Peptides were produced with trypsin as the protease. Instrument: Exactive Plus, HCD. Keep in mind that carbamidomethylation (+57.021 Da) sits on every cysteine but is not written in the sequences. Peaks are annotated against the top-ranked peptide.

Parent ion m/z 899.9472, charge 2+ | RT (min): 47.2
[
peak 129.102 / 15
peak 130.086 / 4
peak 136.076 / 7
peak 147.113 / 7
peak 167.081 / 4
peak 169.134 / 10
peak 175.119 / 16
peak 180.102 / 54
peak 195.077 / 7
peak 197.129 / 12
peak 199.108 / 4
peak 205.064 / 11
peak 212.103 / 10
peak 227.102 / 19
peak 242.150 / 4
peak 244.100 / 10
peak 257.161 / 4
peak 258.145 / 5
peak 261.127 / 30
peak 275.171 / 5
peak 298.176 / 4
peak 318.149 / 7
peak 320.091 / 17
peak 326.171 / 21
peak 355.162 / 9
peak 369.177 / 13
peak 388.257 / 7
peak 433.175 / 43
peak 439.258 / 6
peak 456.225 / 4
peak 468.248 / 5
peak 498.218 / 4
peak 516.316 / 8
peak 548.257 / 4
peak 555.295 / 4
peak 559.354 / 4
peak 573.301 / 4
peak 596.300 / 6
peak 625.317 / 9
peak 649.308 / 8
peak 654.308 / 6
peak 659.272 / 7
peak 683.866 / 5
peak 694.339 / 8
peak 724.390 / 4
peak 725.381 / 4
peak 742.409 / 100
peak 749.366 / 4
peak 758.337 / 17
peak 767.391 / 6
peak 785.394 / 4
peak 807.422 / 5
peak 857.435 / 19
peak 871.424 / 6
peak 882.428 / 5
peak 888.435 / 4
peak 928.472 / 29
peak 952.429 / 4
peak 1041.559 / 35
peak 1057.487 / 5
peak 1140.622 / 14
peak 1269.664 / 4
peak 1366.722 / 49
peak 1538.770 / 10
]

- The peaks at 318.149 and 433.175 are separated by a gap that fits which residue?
  They sit 115.026 apart, and that matches aspartate (D) (residue mass 115.027).

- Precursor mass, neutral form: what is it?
  Neutral mass = 2 × (m/z − 1.00728) = 1797.880 Da.

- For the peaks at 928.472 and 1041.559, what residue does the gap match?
  The observed gap, 113.087, agrees with the residue mass of leucine or isoleucine (L/I), 113.084.

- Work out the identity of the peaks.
  y1-H2O at 129.102, y1-NH3 at 130.086, y1 at 147.113, b2-CH4SO at 197.129, int. PE-CO at 199.108, int. M(ox)G at 205.064, int. PE at 227.102, int. QL at 242.150, y2-H2O at 257.161, y2-NH3 at 258.145, b2 at 261.127, y2 at 275.171, b3 at 318.149, int. M(ox)GD at 320.091, int. PEV at 326.171, int. PEQ at 355.162, b4-CH4SO at 369.177, y3 at 388.257, b4 at 433.175, int. PEVI at 439.258, y8-NH3^2+ at 456.225, int. PEQL at 468.248, y4 at 516.316, int. PEQLQ at 596.300, int. PEVIAD at 625.317, b6 at 659.272, y12^2+ at 683.866, b7-CH4SO at 694.339, y6-NH3 at 725.381, y6 at 742.409, b7 at 758.337, b8-CH4SO at 807.422, y7 at 857.435, b8 at 871.424, y8 at 928.472, y9 at 1041.559, b10 at 1057.487, y10 at 1140.622, y11 at 1269.664, y12 at 1366.722, y14 at 1538.770

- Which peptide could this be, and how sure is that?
  LM(ox)GDPEVIADPEQLQK
Reliability: secure

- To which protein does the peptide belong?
  Peptide chain release factor 1 (prfA, Q2RFW0), residues 18 to 33; the same sequence is also encoded elsewhere (other genes: 1).

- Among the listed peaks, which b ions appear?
  b2, b3, b4, b6, b7, b8 and b10.